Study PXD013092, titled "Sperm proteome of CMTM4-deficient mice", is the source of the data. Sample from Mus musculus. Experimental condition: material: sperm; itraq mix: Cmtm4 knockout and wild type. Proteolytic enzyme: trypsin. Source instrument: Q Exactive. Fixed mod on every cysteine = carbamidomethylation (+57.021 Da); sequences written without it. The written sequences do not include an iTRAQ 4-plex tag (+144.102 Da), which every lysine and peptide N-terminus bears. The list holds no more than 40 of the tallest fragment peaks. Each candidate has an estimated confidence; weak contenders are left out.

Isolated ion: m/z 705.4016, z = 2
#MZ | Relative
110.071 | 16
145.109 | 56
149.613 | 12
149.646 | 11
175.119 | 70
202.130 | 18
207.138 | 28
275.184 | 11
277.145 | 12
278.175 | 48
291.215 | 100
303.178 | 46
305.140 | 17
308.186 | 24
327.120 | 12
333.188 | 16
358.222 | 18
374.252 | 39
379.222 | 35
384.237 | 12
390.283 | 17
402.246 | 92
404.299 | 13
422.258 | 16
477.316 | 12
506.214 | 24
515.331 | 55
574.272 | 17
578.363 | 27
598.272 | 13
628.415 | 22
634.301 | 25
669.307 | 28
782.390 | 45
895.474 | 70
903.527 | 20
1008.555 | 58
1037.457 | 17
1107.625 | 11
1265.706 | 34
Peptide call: GTVIIIANHGDR
Confidence: confident
Mods: only the fixed ones | Molecular formula: C58[13C]3H104N19[15N]O18 | Monoisotopic mass: 1408.7908 Da | Bond coverage: 8 of 11 | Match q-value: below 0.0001 | Neutral mass: 1408.789 Da
Annotation:
175.119  y1+
598.272  y5+
669.307  y6+
782.390  y7+
895.474  y8+
1008.555  y9+
1107.625  y10+
202.130  b1+
303.178  b2+
402.246  b3+
515.331  b4+
628.415  b5+
384.237  b3-H2O+
275.184  a2+
374.252  a3+
110.071  imm(H)
145.109  tag ion